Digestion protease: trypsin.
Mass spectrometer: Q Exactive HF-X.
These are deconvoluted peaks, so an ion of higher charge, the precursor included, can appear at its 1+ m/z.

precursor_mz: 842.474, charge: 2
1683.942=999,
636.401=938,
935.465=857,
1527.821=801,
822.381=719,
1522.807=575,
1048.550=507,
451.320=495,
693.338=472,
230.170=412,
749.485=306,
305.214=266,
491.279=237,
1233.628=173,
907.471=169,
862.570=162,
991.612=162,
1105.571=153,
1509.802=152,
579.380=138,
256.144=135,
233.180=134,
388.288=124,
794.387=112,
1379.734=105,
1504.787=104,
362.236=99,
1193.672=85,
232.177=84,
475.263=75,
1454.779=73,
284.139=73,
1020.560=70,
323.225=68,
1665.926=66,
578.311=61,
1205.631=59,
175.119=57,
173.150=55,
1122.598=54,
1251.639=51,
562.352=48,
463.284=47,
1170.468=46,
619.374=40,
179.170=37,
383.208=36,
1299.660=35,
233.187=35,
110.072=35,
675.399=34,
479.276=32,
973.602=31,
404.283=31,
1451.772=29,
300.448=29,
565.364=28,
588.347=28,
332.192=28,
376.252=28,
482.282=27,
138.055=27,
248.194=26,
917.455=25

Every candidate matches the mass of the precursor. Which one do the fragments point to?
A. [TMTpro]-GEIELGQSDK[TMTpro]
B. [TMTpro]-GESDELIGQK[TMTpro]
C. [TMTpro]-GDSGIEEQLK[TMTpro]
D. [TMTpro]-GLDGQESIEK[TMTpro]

The answer is B. Matched b and y ions per candidate: 5 for A, 16 for B, 3 for C and 3 for D.

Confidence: high
Annotation:
1683.942: parent
636.401: y3
935.465: b6
822.381: b5
1048.550: b7
451.320: y1
693.338: b4
749.485: y4
305.214: intact tag
491.279: b2
1233.628: b9
907.471: a6
862.570: y5
991.612: y6
1105.571: b8
579.380: y2
794.387: a5
362.236: b1
1193.672: y8
1020.560: a7
578.311: b3
1205.631: a9
562.352: y2-NH3
463.284: a2
619.374: y3-NH3
973.602: y6-H2O
917.455: b6-H2O